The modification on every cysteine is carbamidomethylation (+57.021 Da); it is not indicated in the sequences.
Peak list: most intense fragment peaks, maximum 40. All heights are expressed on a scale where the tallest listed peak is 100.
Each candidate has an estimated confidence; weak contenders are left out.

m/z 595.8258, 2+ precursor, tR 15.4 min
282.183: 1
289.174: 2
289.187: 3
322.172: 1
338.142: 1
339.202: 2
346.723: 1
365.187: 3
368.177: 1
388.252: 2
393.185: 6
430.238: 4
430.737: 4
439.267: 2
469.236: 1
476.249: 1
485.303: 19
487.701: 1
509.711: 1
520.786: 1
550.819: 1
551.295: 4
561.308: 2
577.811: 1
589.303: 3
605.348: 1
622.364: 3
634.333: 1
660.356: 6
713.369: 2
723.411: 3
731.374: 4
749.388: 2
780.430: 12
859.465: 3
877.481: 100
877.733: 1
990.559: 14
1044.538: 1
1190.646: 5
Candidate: AELPGTHPVAAK
ID confidence: 99%
Chemical formula: C53H87N15O16
Calculated monoisotopic mass: 1189.6455 Da
Explained intensity: 82%
Backbone bonds with an ion: 9 of 11
Species: Bos taurus
Precursor neutral mass: 1189.637 Da
Peaks accounted for:
282.183: 1 "?"
289.174: 2 "?"
289.187: 3 "y3"
322.172: 1 "?"
338.142: 1 "?"
339.202: 2 "int. PVAA"
346.723: 1 "?"
365.187: 3 "?"
368.177: 1 "?"
388.252: 2 "y4"
393.185: 6 "int. PGTH"
430.238: 4 "y9-H2O 2+"
430.737: 4 "y9-NH3 2+"
439.267: 2 "?"
469.236: 1 "?"
476.249: 1 "?"
485.303: 19 "y5"
487.701: 1 "?"
509.711: 1 "?"
520.786: 1 "?"
550.819: 1 "?"
551.295: 4 "y11-H2O 2+"
561.308: 2 "?"
577.811: 1 "?"
589.303: 3 "int. PGTHPV"
605.348: 1 "y6-NH3"
622.364: 3 "y6"
634.333: 1 "?"
660.356: 6 "?"
713.369: 2 "?"
723.411: 3 "y7"
731.374: 4 "?"
749.388: 2 "?"
780.430: 12 "y8"
859.465: 3 "y9-H2O"
877.481: 100 "y9"
877.733: 1 "?"
990.559: 14 "y10"
1044.538: 1 "b11"
1190.646: 5 "precursor"

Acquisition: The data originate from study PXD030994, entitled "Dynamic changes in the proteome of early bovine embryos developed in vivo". Biological source: Bos taurus. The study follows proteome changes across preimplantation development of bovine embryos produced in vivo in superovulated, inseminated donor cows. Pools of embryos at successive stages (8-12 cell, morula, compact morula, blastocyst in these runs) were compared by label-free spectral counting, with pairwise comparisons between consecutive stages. Sample details: strain: Holstein (donor dams); material: pooled embryos; setting: developed in vivo; time: blastocyst. The protein sample was treated with trypsin for digestion. Mass spectrometer: timsTOF Pro.